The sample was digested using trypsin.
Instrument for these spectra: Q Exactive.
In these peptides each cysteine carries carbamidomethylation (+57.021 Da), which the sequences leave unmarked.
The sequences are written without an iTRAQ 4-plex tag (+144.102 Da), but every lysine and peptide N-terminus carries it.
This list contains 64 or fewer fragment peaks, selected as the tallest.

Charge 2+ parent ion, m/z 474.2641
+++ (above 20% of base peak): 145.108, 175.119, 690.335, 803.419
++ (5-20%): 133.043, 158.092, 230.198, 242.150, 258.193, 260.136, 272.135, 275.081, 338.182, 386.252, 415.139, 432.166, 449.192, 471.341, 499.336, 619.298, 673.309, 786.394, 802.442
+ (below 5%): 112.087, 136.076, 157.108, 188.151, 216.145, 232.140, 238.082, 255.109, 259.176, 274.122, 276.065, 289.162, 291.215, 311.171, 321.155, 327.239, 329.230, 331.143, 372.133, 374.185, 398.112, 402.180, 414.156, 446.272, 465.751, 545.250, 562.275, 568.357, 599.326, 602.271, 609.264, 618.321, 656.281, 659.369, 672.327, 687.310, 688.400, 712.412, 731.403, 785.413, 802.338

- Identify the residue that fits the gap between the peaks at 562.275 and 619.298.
  Gap: 57.023 | Match: glycine (G) | Residue mass: 57.021

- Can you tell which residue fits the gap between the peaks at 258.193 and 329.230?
  The gap comes to 71.037. The residue that fits is alanine (A), residue mass 71.037.

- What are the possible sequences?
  {"IAGLCNR": 0.99}

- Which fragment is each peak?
  - imm R-NH3, 112.087
- imm C(cam), 133.043
- cleaved tag, 145.108
- y1-H2O, 157.108
- y1-NH3, 158.092
- y1, 175.119
- a1, 230.198
- int AGL, 242.150
- b1, 258.193
- y2-NH3, 272.135
- int LC, 274.122
- int CN, 275.081
- y2, 289.162
- b2, 329.230
- int GLC, 331.143
- b3, 386.252
- int AGLC, 402.180
- y3-NH3, 432.166
- y3, 449.192
- parent-NH3++, 465.751
- a4, 471.341
- b4, 499.336
- y4-NH3, 545.250
- y4, 562.275
- y5-NH3, 602.271
- y5, 619.298
- b5, 659.369
- y6-NH3, 673.309
- y6, 690.335

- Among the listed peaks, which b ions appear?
  b1, b2, b3, b4 and b5.

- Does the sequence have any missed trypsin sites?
  Missed sites: 0.